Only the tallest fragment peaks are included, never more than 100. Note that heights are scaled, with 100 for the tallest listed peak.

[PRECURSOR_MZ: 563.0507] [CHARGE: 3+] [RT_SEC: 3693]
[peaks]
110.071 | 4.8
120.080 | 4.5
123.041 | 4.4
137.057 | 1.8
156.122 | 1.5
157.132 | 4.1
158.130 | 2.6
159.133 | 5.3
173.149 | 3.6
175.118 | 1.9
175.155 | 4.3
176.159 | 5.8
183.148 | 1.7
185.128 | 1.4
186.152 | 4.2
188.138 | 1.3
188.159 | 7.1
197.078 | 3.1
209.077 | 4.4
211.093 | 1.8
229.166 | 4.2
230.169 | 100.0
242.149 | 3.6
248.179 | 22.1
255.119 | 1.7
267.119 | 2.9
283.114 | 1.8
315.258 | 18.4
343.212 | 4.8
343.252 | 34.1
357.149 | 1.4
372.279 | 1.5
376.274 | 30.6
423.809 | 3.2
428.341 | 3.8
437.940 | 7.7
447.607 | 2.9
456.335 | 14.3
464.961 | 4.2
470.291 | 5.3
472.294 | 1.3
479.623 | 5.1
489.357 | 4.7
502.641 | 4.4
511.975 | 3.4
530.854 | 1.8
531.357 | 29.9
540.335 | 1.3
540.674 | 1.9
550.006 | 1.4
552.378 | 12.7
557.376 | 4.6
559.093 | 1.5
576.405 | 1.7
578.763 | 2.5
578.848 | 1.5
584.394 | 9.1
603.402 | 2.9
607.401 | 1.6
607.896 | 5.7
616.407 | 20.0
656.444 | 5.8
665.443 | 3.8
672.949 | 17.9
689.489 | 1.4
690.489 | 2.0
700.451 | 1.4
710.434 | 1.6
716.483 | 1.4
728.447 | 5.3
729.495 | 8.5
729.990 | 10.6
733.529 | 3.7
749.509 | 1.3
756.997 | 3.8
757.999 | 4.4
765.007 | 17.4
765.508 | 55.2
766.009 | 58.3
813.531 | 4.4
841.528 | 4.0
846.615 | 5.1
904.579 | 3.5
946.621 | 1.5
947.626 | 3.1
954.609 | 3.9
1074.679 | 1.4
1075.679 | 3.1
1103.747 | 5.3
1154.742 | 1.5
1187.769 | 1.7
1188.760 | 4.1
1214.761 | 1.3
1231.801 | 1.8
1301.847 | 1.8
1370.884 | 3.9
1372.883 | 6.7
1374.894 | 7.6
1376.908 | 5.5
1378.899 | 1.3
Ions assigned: 376.274 is y1, 733.529 is y2, 846.615 is y3, 423.809 is y3(2+), 1103.747 is y6, 552.378 is y6(2+), 1231.801 is y7, 616.407 is y7(2+), 672.949 is y8(2+), 343.252 is b1, 456.335 is b2, 584.394 is b3, 728.447 is b5, 841.528 is b6, 954.609 is b7, 656.444 is b8(2+), 607.401 is y7-H2O(2+), 607.896 is y7-NH3(2+), 710.434 is b5-H2O, 315.258 is a1, 428.341 is a2, 700.451 is a5, 813.531 is a6, 557.376 is p-NH3(3+), 230.169 is cleaved tag
Proposed peptides:
- (+229.16)-LIQGSILK(+229.16)K(+229.16)	very high
Molecular formula: C70[13C]12H146N15[15N]3O18
Monoisotopic mass: 1686.1376 Da
Precursor error: -4.3 ppm
Explained intensity: 43%
Cleavages seen: 7 of 8
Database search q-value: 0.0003
Protein's organism: Mus musculus
Observed mass: 1686.130 Da

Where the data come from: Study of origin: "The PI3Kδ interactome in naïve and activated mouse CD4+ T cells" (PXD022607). Source species: Mus musculus. Sample details: material: CD4+ T cell blasts; extract: streptavidin affinity purification; mixed: p110δ-AviTag vs control pull-down, unstimulated vs TCR-stimulated. The peptides come from proteins digested with trypsin. Mass spectrometer Q Exactive Plus, fragmentation HCD.